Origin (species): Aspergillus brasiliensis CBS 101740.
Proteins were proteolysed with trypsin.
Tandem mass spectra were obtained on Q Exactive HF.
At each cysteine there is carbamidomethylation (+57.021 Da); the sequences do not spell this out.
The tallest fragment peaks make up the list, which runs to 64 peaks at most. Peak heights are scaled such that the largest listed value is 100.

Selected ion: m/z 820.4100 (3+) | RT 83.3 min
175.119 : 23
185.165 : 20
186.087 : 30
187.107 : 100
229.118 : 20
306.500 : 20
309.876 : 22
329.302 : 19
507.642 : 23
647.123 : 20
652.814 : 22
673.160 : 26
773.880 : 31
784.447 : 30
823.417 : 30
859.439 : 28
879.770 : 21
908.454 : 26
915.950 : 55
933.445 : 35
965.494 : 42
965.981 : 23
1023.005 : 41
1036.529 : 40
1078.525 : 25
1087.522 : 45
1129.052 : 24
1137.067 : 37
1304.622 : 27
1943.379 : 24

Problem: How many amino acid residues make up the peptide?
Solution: Residue count: 21.

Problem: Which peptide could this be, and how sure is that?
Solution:
- SVVEDVNAVLEHMKEFTEQVR (confidence 99%)

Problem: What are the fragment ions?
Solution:
- 175.119: y1
- 186.087: int. NA
- 187.107: b2
- 229.118: int. VE
- 652.814: y10 2+
- 773.880: y12 2+
- 823.417: y13 2+
- 908.454: y7
- 915.950: y15 2+
- 965.494: y16 2+
- 1023.005: y17 2+
- 1036.529: y8
- 1078.525: y18-H2O 2+
- 1087.522: y18 2+
- 1137.067: y19 2+
- 1304.622: y10